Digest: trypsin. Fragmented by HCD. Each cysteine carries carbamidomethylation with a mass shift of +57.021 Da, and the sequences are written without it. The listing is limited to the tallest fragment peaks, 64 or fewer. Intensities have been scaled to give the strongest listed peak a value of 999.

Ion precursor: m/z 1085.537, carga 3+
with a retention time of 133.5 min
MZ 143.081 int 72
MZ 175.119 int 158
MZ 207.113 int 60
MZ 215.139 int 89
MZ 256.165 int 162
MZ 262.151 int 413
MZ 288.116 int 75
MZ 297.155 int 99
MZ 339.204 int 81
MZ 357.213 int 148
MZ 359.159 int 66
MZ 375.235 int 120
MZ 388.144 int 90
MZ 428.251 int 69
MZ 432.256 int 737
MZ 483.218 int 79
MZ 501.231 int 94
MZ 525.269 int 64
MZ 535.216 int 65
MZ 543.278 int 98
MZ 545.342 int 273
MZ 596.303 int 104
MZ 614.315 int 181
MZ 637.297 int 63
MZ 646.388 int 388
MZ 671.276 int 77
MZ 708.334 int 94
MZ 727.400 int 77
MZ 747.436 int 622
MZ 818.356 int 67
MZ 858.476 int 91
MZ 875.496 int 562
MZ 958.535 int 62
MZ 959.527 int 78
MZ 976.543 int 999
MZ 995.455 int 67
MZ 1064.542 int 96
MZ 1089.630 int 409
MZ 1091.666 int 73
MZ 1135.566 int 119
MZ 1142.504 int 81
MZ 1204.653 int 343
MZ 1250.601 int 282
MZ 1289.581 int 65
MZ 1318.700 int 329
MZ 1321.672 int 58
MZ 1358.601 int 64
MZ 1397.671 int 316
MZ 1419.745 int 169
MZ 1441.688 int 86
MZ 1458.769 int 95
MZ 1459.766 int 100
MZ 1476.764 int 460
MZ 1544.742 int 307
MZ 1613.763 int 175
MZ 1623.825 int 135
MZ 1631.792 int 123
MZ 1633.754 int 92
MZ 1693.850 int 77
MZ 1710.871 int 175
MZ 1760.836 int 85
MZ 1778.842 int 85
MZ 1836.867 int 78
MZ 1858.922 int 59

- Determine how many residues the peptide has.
  31 amino acid residues.

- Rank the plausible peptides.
  #1 AAITADAIAEHADFFSFGTNDLTQTTLGLSR (prob. 99%)

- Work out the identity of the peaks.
  y9+	976.54
y4+	432.26
y7+	747.44
y8+	875.50
y14+	1476.76
y2+	262.15
y10+	1089.63
y6+	646.39
y11+	1204.65
y12+	1318.70
b14+	1397.67
b15+	1544.74
b13+	1250.60
y5+	545.34
b7+	614.32
b16-H2O+	1613.76
y16+	1710.87
y13+	1419.75
b3+	256.17
y1+	175.12
b4+	357.21
y15+	1623.83
y3+	375.24
b12+	1135.57
b7-H2O+	596.30
b6+	543.28
b11+	1064.54
y8-NH3+	858.48
int(GTND)	388.14
int(IT)	215.14
b17+	1778.84
b17-H2O+	1760.84
b4-H2O+	339.20
b8+	727.40
y16-NH3+	1693.85
b2+	143.08
b5+	428.25
int(TADA)	359.16
b6-H2O+	525.27
y9-H2O+	958.54

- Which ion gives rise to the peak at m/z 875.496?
  Identity of m/z 875.496: y8+ - the last 8 residues (QTTLGLSR), charge 1+.

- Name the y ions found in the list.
  y1, y2, y3, y4, y5, y6, y7, y8, y9, y10, y11, y12, y13, y14, y15 and y16.

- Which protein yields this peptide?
  Pyruvate, phosphate dikinase (B9G79_12955, A0A1Z3NAB0, Bdellovibrio bacteriovorus), residues 775 to 805.